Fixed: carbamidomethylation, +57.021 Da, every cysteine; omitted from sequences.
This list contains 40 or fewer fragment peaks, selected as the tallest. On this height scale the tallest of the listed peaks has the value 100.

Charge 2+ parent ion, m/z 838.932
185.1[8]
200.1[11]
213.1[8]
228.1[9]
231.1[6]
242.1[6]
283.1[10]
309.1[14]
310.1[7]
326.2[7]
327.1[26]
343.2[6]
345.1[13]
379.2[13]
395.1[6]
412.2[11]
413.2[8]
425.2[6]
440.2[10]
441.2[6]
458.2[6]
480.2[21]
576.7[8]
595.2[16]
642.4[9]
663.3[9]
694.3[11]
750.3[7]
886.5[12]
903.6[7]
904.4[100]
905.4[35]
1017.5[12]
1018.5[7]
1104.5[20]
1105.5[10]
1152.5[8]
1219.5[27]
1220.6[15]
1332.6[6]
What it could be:
1) ETNLDSLPLVDTHSK[Label:13C(6)15N(2)], very high, 99%
PTMs: a heavy SILAC label on K15
Calculated mass: 1675.8508 Da
Protein: Vimentin (VIM, P08670)
Location: 425-439
Organism: Homo sapiens
Order not shown by the fragments: E1-T2, P8-L9, S14-K15
Peak assignments:
185.1[8] <unknown>
200.1[11] <unknown>
213.1[8] <b2-H2O+>
228.1[9] <unknown>
231.1[6] <b2+>
242.1[6] <y2+>
283.1[10] <unknown>
309.1[14] <unknown>
310.1[7] <unknown>
326.2[7] <unknown>
327.1[26] <b3-H2O+>
343.2[6] <unknown>
345.1[13] <b3+>
379.2[13] <y3+>
395.1[6] <y7-H2O++>
412.2[11] <unknown>
413.2[8] <unknown>
425.2[6] <unknown>
440.2[10] <b4-H2O+>
441.2[6] <unknown>
458.2[6] <b4+>
480.2[21] <y4+>
576.7[8] <unknown>
595.2[16] <y5+>
642.4[9] <b6-H2O+>
663.3[9] <unknown>
694.3[11] <y6+>
750.3[7] <unknown>
886.5[12] <y8-H2O+>
903.6[7] <unknown>
904.4[100] <y8+>
905.4[35] <y8+ isotope>
1017.5[12] <y9+>
1018.5[7] <y9+ isotope>
1104.5[20] <y10+>
1105.5[10] <y10+ isotope>
1152.5[8] <unknown>
1219.5[27] <y11+>
1220.6[15] <y11+ isotope>
1332.6[6] <y12+>

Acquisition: Material from Homo sapiens was analysed. Tandem mass spectra were obtained on Orbitrap Fusion. Fragments were measured at unit resolution, so match them within 0.5 m/z.